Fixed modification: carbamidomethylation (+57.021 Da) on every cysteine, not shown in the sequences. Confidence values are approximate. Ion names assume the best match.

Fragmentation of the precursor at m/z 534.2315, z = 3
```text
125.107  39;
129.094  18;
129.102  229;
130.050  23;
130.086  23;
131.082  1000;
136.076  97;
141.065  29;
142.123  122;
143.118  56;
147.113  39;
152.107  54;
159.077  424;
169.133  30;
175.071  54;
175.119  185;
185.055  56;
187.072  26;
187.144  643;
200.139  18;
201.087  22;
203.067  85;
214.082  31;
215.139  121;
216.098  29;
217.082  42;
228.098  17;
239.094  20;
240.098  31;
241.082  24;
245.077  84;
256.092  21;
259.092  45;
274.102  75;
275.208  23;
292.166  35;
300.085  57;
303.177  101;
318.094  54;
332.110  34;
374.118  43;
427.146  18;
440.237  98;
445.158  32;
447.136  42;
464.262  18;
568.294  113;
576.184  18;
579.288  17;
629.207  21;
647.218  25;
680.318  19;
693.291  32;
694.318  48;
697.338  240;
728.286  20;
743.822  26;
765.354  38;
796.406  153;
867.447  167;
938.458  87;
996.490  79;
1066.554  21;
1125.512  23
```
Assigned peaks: 131.08: a2; 141.07: b2-H2O; 159.08: b2; 175.07: int(DS-CO); 175.12: y1; 185.06: int(DS-H2O); 187.07: int(AD); 201.09: int(EA); 203.07: int(DS); 217.08: int(DE-CO); 241.08: int(EE-H2O); 245.08: int(DE); 256.09: b3-H2O; 259.09: int(EE); 274.10: b3; 300.09: int(DSD-H2O); 303.18: y2; 318.09: int(DSD); 332.11: int(SDE); 374.12: int(DEE); 440.24: y3; 445.16: int(DEEA); 447.14: int(DSDE); 568.29: y4; 680.32: y5-NH3; 697.34: y5; 796.41: y6; 867.45: y7; 996.49: y8
Ranking:
1. SADSDEEAVEQHQR, high
Modifications: none; Chemical formula: C62H97N21O29; Theoretical neutral mass: 1599.6761 Da; Bonds covered: 10 of 13; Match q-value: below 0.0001; Protein's organism: Leishmania tarentolae; Order not shown by the fragments: S1-A2, S4-E6

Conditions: The study covers Leishmania tarentolae and Trypanosoma cruzi cruzi. Cleavage enzyme: trypsin. MS instrument: Q Exactive | fragmentation: HCD.